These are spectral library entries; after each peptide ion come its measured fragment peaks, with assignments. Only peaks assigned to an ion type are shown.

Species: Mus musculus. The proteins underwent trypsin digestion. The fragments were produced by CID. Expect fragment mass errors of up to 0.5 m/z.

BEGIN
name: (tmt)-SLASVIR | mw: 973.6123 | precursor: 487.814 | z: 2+
m/z (Th)  I(rel)  Ion
478.8  9999  parent-H2O++
800.3  6962  b6
687.2  6181  b5
175.1  3452  y1
588.2  2031  b4
669.2  1747  b5-H2O
658.2  1064  y6
545.2  1059  y5
688.0  920  b5 M+1
474.1  857  y4
317.1  842  b1
570.1  797  b4-H2O
501.2  726  b3
801.5  600  b6 M+1
END
Probability: 99%

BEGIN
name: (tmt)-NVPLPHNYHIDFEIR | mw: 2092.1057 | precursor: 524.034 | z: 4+
m/z (Th)  I(rel)  Ion
721.0  9999  y11++
481.1  6767  y11+++
584.2  4760  y14+++
443.3  4428  b2
651.5  3535  b9++
602.8  3354  b13+++
510.7  2463  b11+++
653.3  2201  b4
434.8  1808  b9+++
679.3  1803  y5
887.3  1701  b6
564.3  1133  y4
288.3  1116  y2
672.5  1026  y10++
472.5  994  b10+++
425.3  631  b2-H2O
654.4  605  b4 M+1
582.9  601  b8++
END
Probability: 99%

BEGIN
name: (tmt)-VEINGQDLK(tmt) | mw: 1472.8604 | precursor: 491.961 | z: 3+
m/z (Th)  I(rel)  Ion
485.9  9999  parent-H2O+++
376.2  7504  y1
301.2  5253  a1
549.7  4428  b8++
484.3  1850  b7-H2O++
604.1  1770  y3
435.6  1357  b6++
377.2  1296  y1 M+1
489.2  906  y2
395.3  783  y5++
458.2  763  b2
685.1  734  b4
571.1  632  b3
END
Probability: 99%